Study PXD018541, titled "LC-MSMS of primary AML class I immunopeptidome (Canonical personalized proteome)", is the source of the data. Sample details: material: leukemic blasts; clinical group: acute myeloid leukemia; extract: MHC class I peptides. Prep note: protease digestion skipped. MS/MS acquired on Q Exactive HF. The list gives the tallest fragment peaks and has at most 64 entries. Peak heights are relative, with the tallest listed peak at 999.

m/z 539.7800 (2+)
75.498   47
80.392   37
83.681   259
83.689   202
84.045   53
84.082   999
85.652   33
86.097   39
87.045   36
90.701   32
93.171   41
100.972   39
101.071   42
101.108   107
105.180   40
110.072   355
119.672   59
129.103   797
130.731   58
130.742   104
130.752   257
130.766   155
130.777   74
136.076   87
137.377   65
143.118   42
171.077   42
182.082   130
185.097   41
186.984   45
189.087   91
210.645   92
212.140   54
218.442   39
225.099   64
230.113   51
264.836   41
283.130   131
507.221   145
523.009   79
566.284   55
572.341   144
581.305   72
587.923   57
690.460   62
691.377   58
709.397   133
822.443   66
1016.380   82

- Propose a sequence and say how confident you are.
  KTQTIHSTY
Estimated confidence: very strong, 99%

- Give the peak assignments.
  - 84.082: Imm-K-NH3
- 110.072: Imm-H
- 507.221: y_4
- 572.341: b_5
- 709.397: b_6
- 283.130: y_2
- 182.082: y_1
- 101.108: a_1
- 136.076: Imm-Y
- 212.140: b_2-H2O
- 84.045: Imm-Q-NH3
- 101.071: Imm-Q
- 86.097: Imm-L/I

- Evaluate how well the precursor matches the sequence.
  The mass error is 0.0 ppm, as the calculated m/z is 539.7800.

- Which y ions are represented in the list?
  y1, y2 and y4.

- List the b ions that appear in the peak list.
  b5 and b6.

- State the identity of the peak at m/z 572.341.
  The ion observed at m/z 572.341 is b_5. It represents the first 5 residues (KTQTI), charge 1+.